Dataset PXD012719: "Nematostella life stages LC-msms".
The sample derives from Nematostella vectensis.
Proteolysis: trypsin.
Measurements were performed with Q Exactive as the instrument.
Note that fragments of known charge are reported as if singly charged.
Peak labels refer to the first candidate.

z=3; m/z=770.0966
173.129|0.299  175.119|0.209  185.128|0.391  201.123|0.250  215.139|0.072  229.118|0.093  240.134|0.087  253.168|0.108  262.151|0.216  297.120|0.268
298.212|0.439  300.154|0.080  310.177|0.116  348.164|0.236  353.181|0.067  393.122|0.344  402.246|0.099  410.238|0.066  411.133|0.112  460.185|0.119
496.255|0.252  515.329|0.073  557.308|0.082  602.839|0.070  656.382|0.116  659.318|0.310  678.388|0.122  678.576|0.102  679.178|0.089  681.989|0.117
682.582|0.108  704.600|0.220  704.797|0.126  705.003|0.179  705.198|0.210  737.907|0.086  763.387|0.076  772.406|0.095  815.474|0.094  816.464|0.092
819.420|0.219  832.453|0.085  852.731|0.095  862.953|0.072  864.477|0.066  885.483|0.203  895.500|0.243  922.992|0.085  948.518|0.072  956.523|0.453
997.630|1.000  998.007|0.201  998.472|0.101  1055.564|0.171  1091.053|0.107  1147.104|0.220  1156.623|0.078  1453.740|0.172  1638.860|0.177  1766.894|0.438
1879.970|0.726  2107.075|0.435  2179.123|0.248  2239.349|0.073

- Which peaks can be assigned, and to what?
  y2 +YK = 310.177 | y3 +W = 496.255 | y4 +Y = 659.318 | y5 +L = 772.406 | y6 +L = 885.483 | y7 +A = 956.523 | y9 +SI = 1156.623 | b2 +AL = 185.128 | b3 +L = 298.212 | b5 +VC[+57.0215] = 557.308 | b6 +V = 656.382 | b9 +PAA = 895.500 | internal PAA = 240.134 | internal PAAVA = 410.238

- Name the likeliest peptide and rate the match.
  ALLVC[+57.0215]VPAAVASSIALLYWYK
Probability: 0.99
Other candidates: -

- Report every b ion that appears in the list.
  b2, b3, b5, b6 and b9.

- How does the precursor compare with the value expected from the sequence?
  The mass error is -0.9 ppm, as the calculated m/z is 770.0973.

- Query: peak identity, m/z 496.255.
  m/z 496.255 is y3: the last 3 residues (WYK), charge 1+.